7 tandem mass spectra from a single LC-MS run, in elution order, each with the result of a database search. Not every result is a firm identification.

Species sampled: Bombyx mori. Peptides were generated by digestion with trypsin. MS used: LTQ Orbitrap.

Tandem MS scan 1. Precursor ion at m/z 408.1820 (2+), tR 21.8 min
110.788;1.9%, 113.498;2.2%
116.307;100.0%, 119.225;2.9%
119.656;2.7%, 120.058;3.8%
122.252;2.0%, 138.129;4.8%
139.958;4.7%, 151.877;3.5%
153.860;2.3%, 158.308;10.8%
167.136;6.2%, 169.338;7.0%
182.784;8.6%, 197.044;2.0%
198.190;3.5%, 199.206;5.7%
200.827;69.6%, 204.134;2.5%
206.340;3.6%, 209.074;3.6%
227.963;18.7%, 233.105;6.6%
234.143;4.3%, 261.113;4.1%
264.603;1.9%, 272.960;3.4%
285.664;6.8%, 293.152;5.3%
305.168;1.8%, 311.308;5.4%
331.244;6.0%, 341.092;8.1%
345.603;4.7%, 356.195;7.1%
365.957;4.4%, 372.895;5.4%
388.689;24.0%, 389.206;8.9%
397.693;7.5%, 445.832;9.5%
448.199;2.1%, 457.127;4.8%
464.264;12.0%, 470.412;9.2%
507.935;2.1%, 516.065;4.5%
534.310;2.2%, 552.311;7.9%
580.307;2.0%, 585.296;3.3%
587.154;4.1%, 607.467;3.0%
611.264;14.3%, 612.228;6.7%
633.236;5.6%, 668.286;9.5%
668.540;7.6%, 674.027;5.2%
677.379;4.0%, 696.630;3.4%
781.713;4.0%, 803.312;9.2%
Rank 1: FGYQ[+0.9840]DGK
Match confidence: 65%
Other contenders: another sequence or form - 35%
Ion assignments: 204.134 is y2, 448.199 is y4, 611.264 is y5, 612.228 is b5, 668.286 is y6

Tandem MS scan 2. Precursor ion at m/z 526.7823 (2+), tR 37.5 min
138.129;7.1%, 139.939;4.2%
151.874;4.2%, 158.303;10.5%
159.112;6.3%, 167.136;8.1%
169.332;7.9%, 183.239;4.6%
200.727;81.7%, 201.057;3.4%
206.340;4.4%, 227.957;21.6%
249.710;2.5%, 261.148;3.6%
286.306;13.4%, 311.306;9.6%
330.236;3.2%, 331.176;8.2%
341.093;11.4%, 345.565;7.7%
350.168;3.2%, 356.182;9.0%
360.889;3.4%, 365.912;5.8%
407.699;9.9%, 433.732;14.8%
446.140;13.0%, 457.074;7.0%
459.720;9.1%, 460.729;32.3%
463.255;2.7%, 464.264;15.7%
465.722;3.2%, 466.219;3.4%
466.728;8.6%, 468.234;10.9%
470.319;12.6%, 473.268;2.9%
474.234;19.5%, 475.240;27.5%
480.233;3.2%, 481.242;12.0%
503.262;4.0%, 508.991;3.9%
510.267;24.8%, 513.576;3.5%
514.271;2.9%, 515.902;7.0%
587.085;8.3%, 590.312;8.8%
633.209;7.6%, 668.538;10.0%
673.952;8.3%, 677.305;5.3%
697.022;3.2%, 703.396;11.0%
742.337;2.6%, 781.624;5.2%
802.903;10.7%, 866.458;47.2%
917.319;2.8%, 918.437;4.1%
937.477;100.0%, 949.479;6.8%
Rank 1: no confident match

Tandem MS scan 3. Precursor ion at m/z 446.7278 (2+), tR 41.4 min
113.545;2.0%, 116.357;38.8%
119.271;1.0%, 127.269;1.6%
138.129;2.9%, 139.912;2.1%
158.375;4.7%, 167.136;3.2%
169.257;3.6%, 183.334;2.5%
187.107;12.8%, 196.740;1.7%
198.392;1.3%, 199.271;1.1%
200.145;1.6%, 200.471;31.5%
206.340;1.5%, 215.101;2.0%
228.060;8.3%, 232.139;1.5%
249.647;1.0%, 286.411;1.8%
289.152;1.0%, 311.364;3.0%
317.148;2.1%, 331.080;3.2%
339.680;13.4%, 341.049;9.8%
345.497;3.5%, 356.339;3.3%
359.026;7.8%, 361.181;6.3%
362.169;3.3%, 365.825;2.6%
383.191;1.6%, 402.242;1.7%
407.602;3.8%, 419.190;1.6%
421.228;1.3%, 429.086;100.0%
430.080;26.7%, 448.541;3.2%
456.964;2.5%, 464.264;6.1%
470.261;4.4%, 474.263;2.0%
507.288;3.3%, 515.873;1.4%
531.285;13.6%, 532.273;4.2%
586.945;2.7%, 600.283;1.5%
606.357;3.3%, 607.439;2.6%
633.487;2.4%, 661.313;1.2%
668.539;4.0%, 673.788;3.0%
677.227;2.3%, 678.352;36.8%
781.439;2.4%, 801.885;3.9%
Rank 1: DVFGLQ[+0.9840]GR
Match confidence: 98%
Calculated monoisotopic mass: 891.4450 Da
Ion assignments: 187.107 is a2, 215.101 is b2, 232.139 is y2, 339.680 is y6 2+, 361.181 is y3, 362.169 is b3, 419.190 is b4, 474.263 is y4, 531.285 is y5, 532.273 is b5, 661.313 is b6, 678.352 is y6

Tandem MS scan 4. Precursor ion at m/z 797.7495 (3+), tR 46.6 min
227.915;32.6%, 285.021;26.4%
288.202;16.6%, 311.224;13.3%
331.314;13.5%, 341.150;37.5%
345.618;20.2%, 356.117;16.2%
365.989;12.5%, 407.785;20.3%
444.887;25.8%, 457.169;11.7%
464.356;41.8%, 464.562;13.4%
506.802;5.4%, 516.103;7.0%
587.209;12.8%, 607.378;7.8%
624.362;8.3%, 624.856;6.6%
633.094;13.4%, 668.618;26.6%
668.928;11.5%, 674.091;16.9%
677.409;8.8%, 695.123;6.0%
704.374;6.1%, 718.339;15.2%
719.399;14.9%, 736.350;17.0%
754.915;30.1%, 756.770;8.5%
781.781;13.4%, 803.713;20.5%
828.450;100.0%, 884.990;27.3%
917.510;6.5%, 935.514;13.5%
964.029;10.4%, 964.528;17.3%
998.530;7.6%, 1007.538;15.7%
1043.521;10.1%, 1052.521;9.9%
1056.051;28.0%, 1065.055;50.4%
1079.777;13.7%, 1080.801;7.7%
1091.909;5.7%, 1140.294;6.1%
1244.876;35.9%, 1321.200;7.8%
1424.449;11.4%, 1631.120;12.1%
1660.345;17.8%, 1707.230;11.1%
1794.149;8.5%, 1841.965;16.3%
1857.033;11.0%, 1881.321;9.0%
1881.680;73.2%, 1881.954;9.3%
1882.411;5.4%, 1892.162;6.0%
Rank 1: VYDSGTIFAPEILDIKPEDLR
Match confidence: 90%
Calculated monoisotopic mass: 2390.2369 Da
Ion assignments: 288.202 is y2, 718.339 is b7-H2O, 719.399 is y12 2+, 736.350 is b7, 754.915 is y13 2+, 828.450 is y14 2+, 884.990 is y15 2+, 935.514 is y16 2+, 964.029 is y17 2+, 964.528 is y17 2+ M+1, 998.530 is y18-H2O 2+, 1007.538 is y18 2+, 1043.521 is b19-H2O 2+, 1052.521 is b19 2+, 1056.051 is y19-H2O 2+, 1065.055 is y19 2+, 1841.965 is b17-H2O

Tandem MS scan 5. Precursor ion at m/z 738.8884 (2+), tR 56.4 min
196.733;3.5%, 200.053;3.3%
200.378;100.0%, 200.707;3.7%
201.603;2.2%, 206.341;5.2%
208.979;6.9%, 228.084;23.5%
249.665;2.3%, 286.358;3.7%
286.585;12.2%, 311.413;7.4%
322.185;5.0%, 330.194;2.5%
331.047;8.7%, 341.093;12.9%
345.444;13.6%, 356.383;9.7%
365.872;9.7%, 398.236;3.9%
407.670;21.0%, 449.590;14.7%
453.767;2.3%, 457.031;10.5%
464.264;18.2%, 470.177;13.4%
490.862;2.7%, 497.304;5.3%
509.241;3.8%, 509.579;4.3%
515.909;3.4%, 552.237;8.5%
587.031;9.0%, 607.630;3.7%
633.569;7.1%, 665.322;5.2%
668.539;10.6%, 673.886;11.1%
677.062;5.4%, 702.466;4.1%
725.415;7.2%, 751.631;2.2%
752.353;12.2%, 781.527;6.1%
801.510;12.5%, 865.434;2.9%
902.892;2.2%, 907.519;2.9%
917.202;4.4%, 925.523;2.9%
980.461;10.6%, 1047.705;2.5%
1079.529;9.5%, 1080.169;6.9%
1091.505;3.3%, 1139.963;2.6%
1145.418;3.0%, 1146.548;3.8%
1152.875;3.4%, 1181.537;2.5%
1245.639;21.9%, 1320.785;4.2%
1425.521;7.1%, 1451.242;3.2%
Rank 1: GGVAIVDLSLDDFR
Match confidence: 99%
Calculated monoisotopic mass: 1475.7620 Da
Ion assignments: 322.185 is y2, 398.236 is b5, 497.304 is b6, 552.237 is y4, 665.322 is y5, 725.415 is b8, 752.353 is y6, 865.434 is y7, 907.519 is b10-H2O, 925.523 is b10, 980.461 is y8, 1079.529 is y9, 1245.639 is y11-H2O

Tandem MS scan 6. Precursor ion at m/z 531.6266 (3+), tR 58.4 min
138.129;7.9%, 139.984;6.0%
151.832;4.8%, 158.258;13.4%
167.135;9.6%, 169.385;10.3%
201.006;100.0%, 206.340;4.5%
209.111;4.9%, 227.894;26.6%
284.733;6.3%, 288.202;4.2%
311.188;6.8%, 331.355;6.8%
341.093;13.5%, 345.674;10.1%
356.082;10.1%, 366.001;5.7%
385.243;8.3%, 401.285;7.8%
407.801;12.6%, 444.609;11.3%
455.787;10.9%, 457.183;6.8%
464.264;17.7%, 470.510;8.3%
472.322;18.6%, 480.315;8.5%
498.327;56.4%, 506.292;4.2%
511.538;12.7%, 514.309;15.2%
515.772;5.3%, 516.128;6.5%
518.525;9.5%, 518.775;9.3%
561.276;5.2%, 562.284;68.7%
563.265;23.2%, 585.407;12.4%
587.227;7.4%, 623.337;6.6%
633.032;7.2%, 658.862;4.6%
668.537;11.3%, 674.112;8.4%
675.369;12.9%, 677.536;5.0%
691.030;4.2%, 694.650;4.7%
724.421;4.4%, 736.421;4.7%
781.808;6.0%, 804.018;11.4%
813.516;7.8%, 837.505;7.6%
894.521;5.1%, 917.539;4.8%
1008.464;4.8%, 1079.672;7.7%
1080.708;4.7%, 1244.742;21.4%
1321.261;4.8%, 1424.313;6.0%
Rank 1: LYSGDFPDILALLR
Match confidence: 90%
Calculated monoisotopic mass: 1591.8610 Da
Ion assignments: 288.202 is y2, 401.285 is y3, 455.787 is y8 2+, 472.322 is y4, 585.407 is y5, 658.862 is y12 2+, 813.516 is y7, 1008.464 is b9

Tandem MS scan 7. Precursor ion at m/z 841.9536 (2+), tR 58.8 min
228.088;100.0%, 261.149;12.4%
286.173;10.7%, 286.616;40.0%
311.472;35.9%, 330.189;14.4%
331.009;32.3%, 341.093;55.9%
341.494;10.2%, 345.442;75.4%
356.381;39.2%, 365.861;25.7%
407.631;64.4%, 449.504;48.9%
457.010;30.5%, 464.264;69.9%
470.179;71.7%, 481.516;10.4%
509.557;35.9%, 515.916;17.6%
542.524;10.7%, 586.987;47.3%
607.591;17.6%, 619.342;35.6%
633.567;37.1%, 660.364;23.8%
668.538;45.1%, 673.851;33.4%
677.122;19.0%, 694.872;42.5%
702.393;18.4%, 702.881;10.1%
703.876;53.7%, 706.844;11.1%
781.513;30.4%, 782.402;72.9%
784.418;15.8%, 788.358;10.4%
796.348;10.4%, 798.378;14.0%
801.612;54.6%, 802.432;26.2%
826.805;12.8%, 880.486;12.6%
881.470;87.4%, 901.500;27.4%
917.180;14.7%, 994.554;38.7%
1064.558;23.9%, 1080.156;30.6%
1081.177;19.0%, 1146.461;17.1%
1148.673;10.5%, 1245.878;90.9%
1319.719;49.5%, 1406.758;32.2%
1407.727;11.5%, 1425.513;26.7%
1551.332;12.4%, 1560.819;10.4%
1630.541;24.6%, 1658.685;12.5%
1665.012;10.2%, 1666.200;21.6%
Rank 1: IYSPDLIVYPFLN[+0.9840]K
Match confidence: 80%
Other contenders: another sequence or form - 20%
Ion assignments: 619.342 is y5, 660.364 is y11 2+, 694.872 is y12-H2O 2+, 703.876 is y12 2+, 782.402 is y6, 784.418 is b7-H2O, 802.432 is b7, 881.470 is y7, 901.500 is b8, 994.554 is y8, 1064.558 is b9, 1319.719 is y11, 1406.758 is y12